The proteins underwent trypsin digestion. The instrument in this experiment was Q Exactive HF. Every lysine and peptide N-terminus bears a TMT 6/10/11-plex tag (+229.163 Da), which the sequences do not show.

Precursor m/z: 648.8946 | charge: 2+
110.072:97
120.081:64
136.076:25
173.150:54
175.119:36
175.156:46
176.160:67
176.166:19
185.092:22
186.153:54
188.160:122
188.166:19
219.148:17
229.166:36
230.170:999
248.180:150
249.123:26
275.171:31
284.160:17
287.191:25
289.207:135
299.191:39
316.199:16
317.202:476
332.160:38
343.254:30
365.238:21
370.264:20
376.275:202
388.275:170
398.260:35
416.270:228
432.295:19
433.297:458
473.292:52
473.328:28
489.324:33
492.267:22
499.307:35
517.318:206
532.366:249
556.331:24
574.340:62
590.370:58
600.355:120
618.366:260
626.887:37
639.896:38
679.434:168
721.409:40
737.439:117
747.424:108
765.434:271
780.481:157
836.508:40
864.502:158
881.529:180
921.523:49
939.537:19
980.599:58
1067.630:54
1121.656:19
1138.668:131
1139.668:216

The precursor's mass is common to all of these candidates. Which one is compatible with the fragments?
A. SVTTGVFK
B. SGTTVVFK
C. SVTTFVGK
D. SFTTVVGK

C, that is, SVTTFVGK.

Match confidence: confident
Interpreted peaks:
- Imm-F, 120.081
- whole tag, 230.170
- int(TF), 249.123
- a1+, 289.207
- b1+, 317.202
- y1+, 376.275
- a2+, 388.275
- b2-H2O+, 398.260
- b2+, 416.270
- y2+, 433.297
- a3+, 489.324
- b3-H2O+, 499.307
- b3+, 517.318
- y3+, 532.366
- a4+, 590.370
- b4-H2O+, 600.355
- b4+, 618.366
- parent-H2O++, 639.896
- y4+, 679.434
- a5+, 737.439
- b5-H2O+, 747.424
- b5+, 765.434
- y5+, 780.481
- a6+, 836.508
- b6+, 864.502
- y6+, 881.529
- b7+, 921.523
- y7+, 980.599